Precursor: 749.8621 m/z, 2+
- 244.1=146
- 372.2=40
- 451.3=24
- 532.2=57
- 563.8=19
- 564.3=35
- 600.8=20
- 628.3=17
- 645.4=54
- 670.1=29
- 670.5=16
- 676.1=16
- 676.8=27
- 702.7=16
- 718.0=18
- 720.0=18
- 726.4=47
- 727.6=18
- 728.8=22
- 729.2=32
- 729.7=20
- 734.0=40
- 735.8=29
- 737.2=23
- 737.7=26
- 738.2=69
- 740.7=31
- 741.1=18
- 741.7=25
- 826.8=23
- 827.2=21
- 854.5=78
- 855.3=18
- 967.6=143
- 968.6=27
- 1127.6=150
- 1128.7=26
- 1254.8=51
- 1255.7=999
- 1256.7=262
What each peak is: y(2) +PQ (244.1), y(3) +Q (372.2), y(4) +C(cam) (532.2), y(5) +L (645.4), b(3) +(tmtpro)-EEY (726.4), b(4) +Q (854.5), b(5) +L (967.6), b(6) +C(cam) (1127.6), b(7) +Q (1255.7), b(4) isotope (855.3), b(5) isotope (968.6), b(6) isotope (1128.7), b(7) isotope (1256.7)
Candidate sequences: {"(tmtpro)-EEYQLC(cam)QPQ": 0.99}
PTMs: a TMTpro tag on the N-terminus and carbamidomethylation on C6 | Theoretical neutral mass: 1497.7094 Da | Precursor mass error: +0.1 ppm | Share of listed intensity explained: 74% | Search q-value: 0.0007

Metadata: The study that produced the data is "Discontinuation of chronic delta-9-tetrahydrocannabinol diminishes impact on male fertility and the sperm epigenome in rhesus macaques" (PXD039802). The sample was taken from Macaca mulatta. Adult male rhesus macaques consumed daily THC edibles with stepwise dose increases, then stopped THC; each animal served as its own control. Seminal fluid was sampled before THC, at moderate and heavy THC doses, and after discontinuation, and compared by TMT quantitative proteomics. Recorded for this sample: run type: fraction series; material: seminal fluid; mixed conditions: pre-THC, moderate THC, heavy THC and post-discontinuation samples plus pooled reference. For digestion, trypsin was used. The experiment used Orbitrap Fusion as its mass spectrometer. The fragment scans are low resolution (about ±0.5 m/z).